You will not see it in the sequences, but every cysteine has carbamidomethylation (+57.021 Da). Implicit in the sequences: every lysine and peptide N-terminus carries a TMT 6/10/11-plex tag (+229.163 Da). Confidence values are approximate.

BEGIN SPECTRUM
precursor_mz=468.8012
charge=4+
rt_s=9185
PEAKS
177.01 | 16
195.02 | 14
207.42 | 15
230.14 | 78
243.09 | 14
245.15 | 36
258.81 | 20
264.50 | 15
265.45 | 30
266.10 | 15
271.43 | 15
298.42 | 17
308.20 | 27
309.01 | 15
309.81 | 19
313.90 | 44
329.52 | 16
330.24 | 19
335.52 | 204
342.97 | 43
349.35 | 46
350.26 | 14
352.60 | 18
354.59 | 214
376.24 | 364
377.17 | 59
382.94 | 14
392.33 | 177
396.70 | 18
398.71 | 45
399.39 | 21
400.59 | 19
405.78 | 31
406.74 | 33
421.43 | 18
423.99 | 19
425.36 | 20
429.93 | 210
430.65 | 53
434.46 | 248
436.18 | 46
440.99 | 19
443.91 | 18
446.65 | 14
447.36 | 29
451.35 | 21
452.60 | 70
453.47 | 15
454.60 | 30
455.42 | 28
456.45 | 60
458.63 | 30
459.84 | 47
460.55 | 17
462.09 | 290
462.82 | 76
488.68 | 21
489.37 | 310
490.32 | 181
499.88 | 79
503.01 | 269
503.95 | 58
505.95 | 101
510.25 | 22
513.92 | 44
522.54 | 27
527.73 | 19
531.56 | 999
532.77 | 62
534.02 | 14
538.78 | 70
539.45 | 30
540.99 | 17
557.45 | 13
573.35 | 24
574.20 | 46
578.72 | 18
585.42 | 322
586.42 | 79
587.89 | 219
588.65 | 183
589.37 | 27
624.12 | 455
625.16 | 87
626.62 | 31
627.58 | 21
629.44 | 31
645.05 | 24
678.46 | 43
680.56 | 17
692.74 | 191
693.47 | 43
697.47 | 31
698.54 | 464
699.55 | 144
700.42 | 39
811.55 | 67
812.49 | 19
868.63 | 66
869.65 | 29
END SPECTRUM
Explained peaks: y8++ 531.56 | b4 698.54 | b10++ 624.12 | y1 376.24 | b3 585.42 | y2 489.37 | b11+++ 462.09 | y7++ 503.01 | y6++ 434.46 | y9++ 587.89 | y8+++ 354.59 | y10+++ 429.93 | y7+++ 335.52 | b11++ 692.74 | y9+++ 392.33 | b4 13C 699.55 | b3 13C 586.42 | b5 811.55 | b6 868.63 | b2 456.45 | y1 13C 377.17 | y4 697.47 | b6 13C 869.65 | b5 13C 812.49
Possible sequences:
* LLELIGHAVAHLK | 99%
Modified residues: only the fixed ones
Elemental formula: C82[13C]8H152N20[15N]2O20
Precursor error: -0.3 ppm
Bonds covered: 10 of 12

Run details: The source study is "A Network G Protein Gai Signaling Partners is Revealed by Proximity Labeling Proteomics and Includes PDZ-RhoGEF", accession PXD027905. Taxonomy: Homo sapiens. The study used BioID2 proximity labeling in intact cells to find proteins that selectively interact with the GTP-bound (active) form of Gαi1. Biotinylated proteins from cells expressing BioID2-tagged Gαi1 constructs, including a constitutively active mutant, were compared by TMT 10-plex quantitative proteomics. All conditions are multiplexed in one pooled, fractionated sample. Digest: trypsin. The instrument in this experiment was Orbitrap Fusion; ions were fragmented by CID. Fragment m/z values are accurate only to about 0.5.